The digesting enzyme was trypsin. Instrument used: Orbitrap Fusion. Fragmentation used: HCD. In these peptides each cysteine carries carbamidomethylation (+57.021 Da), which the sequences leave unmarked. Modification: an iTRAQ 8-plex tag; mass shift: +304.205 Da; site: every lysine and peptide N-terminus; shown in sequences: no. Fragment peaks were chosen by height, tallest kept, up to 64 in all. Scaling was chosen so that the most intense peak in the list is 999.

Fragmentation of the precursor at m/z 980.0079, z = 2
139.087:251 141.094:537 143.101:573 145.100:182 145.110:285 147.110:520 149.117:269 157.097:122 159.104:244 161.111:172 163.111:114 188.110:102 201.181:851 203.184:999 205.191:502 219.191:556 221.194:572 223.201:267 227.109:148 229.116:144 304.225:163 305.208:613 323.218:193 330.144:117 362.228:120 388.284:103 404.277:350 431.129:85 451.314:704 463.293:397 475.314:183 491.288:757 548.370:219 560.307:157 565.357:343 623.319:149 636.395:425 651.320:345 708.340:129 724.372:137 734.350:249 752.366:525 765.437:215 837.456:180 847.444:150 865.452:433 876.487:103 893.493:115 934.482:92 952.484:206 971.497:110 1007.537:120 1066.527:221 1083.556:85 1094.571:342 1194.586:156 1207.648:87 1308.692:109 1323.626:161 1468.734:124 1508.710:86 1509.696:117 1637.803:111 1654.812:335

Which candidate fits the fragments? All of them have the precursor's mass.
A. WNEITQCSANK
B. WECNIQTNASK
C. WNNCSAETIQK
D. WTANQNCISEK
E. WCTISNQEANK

WCTISNQEANK, listed as E. Matching b and y ions: 7 for A, 4 for B, 4 for C, 4 for D and 19 for E.

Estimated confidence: confident, 99%
What each peak is: 451.314 (y1); 463.293 (a1); 491.288 (b1); 565.357 (y2); 623.319 (a2); 636.395 (y3); 651.320 (b2); 724.372 (a3); 734.350 (b3-18); 752.366 (b3); 765.437 (y4); 837.456 (a4); 847.444 (b4-18); 865.452 (b4); 893.493 (y5); 934.482 (b5-18); 952.484 (b5); 971.497 (precursor-17^2); 1007.537 (y6); 1066.527 (b6); 1094.571 (y7); 1194.586 (b7); 1207.648 (y8); 1308.692 (y9); 1323.626 (b8); 1468.734 (y10); 1508.710 (b10)